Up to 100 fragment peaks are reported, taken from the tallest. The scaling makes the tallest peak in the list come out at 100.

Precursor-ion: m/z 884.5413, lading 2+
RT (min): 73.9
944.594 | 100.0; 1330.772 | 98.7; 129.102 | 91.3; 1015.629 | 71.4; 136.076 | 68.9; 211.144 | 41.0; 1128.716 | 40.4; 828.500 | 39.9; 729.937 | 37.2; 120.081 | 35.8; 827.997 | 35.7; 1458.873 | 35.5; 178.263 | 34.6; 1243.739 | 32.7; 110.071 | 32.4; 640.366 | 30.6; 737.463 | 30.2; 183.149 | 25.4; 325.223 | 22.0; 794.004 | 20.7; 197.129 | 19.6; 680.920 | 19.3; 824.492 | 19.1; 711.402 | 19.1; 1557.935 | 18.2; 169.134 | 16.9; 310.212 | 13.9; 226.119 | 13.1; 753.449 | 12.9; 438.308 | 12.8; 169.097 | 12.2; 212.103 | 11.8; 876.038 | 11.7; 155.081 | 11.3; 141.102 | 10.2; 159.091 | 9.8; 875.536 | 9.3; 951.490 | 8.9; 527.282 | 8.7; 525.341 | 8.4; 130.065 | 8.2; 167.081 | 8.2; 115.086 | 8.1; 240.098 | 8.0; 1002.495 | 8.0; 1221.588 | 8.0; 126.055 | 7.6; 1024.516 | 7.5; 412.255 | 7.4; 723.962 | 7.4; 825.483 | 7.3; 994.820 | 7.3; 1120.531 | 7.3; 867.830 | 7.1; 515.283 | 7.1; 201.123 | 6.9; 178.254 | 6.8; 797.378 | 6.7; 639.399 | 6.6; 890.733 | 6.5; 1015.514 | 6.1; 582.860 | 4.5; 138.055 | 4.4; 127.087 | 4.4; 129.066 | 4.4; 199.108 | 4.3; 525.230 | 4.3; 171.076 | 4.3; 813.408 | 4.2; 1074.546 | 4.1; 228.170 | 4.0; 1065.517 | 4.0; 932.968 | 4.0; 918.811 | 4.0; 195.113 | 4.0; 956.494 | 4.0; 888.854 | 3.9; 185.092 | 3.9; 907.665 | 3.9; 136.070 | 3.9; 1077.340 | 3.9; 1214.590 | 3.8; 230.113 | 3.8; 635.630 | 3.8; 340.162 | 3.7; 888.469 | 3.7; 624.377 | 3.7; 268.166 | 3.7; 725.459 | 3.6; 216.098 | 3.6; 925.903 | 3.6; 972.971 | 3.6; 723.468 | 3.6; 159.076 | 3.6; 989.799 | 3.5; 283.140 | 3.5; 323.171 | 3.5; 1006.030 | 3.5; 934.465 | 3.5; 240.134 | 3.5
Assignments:
mz,ion
944.59,y8
1015.63,y9 +A
1128.72,y10 +I
1243.74,y11 +D
1330.77,y12 +S
1458.87,y13 +K
729.94,y13++
1557.94,y14 +V
828.00,y15++ +P
211.14,b2 +IP
310.21,b3 +V
438.31,b4 +K
525.34,b5 +S
640.37,b6 +D
753.45,b7 +I
824.49,b8 +A
624.38,b12++
680.92,b13++ +L
737.46,b14++ +L
794.00,b15++ +I
183.15,a2
725.46,a7
875.54,precursor-H2O++
141.10,internal AP-CO
169.10,internal AP
169.13,internal PV-CO
197.13,internal PV
228.17,internal VK
268.17,internal APV
325.22,internal PVK
412.26,internal PVKS
527.28,internal PVKSD
136.08,immonium Y
828.50,y15++ M+1
876.04,precursor-H2O++ M+1
Candidate peptides:
- IPVKSDIAPVARLLIY (confident)
Modified residues: none; Formula: C84H142N20O21; Source protein: Alpha-2-macroglobulin (A2M, P01023); Protein positions: 528-543; Measured neutral mass: 1767.068 Da; Order not fixed by the main ion series: P9-R12

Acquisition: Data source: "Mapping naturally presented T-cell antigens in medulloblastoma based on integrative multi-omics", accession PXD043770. Species sampled: Homo sapiens. Conditions of this sample: material: brain tumor tissue; clinical group: medulloblastoma; extract: HLA class II immunoprecipitation (Tü39 and L243). Data were acquired on peptides that had not been treated with a protease. Instrument = Orbitrap Fusion Lumos; fragmentation = HCD.